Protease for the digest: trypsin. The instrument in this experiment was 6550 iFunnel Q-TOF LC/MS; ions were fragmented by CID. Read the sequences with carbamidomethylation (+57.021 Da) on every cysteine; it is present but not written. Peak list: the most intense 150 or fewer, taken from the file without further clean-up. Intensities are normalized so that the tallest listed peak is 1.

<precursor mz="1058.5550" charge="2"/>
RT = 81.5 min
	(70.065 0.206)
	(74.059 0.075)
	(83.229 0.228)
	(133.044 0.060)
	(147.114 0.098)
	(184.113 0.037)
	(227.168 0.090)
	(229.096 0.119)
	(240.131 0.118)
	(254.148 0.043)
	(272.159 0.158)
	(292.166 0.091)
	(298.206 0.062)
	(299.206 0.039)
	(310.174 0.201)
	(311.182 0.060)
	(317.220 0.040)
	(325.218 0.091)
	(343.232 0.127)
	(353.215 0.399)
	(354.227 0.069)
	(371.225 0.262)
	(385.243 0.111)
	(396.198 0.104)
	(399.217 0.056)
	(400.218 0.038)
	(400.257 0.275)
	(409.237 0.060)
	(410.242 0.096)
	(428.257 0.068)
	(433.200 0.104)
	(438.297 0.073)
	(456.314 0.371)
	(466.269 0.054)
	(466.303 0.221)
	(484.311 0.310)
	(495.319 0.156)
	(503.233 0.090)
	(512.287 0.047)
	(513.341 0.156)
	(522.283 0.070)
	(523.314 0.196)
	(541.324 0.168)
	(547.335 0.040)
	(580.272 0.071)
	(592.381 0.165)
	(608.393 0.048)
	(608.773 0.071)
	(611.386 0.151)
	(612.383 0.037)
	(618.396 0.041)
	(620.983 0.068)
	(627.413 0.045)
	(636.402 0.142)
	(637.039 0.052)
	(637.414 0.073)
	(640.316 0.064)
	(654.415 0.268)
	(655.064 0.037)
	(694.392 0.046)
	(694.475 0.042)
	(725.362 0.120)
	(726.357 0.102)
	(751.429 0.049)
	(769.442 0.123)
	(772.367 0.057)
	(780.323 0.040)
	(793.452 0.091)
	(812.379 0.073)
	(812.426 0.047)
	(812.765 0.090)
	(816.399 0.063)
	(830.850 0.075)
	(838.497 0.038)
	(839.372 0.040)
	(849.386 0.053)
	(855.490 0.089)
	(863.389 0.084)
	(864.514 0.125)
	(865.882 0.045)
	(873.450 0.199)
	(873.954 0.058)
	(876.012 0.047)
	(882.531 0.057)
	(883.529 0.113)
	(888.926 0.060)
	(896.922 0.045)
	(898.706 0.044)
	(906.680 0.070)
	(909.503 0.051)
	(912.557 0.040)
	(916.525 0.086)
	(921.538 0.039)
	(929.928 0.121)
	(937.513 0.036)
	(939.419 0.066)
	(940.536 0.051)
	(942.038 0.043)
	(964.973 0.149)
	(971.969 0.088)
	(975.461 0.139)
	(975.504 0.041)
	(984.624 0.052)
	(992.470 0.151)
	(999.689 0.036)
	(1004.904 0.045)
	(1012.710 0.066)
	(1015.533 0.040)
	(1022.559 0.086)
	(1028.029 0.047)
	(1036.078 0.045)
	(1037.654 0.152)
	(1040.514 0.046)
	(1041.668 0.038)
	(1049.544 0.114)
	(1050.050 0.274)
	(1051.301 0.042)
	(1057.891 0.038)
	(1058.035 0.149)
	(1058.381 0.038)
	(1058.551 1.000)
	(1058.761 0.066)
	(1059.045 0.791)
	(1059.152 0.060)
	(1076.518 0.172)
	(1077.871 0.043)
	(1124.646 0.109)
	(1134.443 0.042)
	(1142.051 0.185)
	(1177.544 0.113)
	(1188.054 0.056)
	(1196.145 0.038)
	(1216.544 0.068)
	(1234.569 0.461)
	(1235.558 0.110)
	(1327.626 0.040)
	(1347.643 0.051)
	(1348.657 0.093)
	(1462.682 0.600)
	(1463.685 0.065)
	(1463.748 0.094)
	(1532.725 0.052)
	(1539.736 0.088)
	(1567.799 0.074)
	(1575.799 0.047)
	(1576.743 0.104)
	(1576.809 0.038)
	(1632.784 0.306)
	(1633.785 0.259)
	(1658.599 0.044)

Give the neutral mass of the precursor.
The m/z less the proton mass (1.00728), all multiplied by 2, is 2115.095 Da.

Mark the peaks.
147.114  y1
310.174  y2
409.237  y3
466.269  y4
725.362  y6
812.379  y7
975.461  y8
1076.518  y9
1177.544  y10
1234.569  y11
1347.643  y12
1462.682  y13
1575.799  y14
1632.784  y15
873.450  y16 2+
272.159  b3
371.225  b4
484.311  b5
541.324  b6
654.415  b7
769.442  b8
882.531  b9
292.166  y2-H2O
580.272  y10-H2O 2+
1216.544  y11-H2O
608.773  y11-H2O 2+
964.973  y18-NH3 2+
254.148  b3-H2O
353.215  b4-H2O
466.303  b5-H2O
523.314  b6-H2O
636.402  b7-H2O
751.429  b8-H2O
864.514  b9-H2O
921.538  b10-H2O
343.232  a4
456.314  a5
513.341  a6
1049.544  precursor-H2O 2+
1050.050  precursor-NH3 2+
1058.551  precursor 2+
74.059  immonium T
873.954  y16 2+ isotope
1059.045  precursor 2+ isotope
1463.685  y13 isotope
1576.809  y14 isotope
1633.785  y15 isotope

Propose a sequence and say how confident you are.
LGTVIGIDLGTTYSCVGVYK, 99%

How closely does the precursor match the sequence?
Calculated m/z 1058.5534 implies an error of +1.5 ppm.

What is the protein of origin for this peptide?
Luminal-binding protein 5 (L484_007819, W9RWI9, Morus notabilis), residues 35 to 54; number of other genes with the same peptide: 1.

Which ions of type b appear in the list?
b3, b4, b5, b6, b7, b8 and b9.